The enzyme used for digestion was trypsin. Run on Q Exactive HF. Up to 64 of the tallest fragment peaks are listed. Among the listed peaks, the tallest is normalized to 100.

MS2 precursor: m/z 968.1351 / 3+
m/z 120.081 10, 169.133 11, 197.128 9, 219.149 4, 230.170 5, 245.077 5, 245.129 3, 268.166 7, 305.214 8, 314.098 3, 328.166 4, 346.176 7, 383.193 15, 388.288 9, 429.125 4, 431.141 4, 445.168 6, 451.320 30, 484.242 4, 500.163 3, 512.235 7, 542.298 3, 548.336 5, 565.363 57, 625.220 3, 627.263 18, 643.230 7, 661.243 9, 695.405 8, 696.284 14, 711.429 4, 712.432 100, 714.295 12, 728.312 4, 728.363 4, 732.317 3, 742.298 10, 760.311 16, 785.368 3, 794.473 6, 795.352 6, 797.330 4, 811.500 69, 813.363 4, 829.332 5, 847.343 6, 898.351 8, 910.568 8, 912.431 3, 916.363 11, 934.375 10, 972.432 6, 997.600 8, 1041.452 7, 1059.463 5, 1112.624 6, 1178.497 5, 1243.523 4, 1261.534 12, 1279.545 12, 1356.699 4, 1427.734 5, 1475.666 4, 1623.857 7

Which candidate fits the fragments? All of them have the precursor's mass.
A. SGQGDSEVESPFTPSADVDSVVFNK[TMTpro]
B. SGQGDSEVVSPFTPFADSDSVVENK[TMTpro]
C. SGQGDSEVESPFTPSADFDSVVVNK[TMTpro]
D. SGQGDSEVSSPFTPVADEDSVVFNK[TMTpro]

SGQGDSEVSSPFTPVADEDSVVFNK[TMTpro], labeled D. Series b and y, matched ions: 10 for A, 5 for B, 5 for C and 18 for D.

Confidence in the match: 99%
Ion assignments: [(712.432, "y3+"), (811.500, "y4+"), (565.363, "y2+"), (451.320, "y1+"), (627.263, "internal PVADED"), (760.311, "b8+"), (383.193, "internal PVAD"), (1279.545, "b13+"), (1261.534, "b13-H2O+"), (916.363, "b10-H2O+"), (169.133, "internal PV-CO"), (934.375, "b10+"), (742.298, "b8-H2O+"), (120.081, "immonium F"), (661.243, "b7+"), (197.128, "internal PV"), (695.405, "y3-NH3+"), (910.568, "y5+"), (305.214, "whole tag"), (997.600, "y6+"), (1623.857, "y12+"), (268.166, "internal PVA"), (643.230, "b7-H2O+"), (512.235, "internal PVADE"), (346.176, "internal PFT"), (445.168, "b5+"), (847.343, "b9+"), (1112.624, "y7+"), (794.473, "y4-NH3+"), (548.336, "y2-NH3+"), (245.077, "internal DE"), (829.332, "b9-H2O+"), (1178.497, "b12+"), (1427.734, "y10+"), (1356.699, "y9+"), (328.166, "internal PFT-H2O"), (431.141, "internal ADED"), (1475.666, "b15+"), (732.317, "a8+"), (245.129, "internal PF"), (542.298, "internal PFTPV")]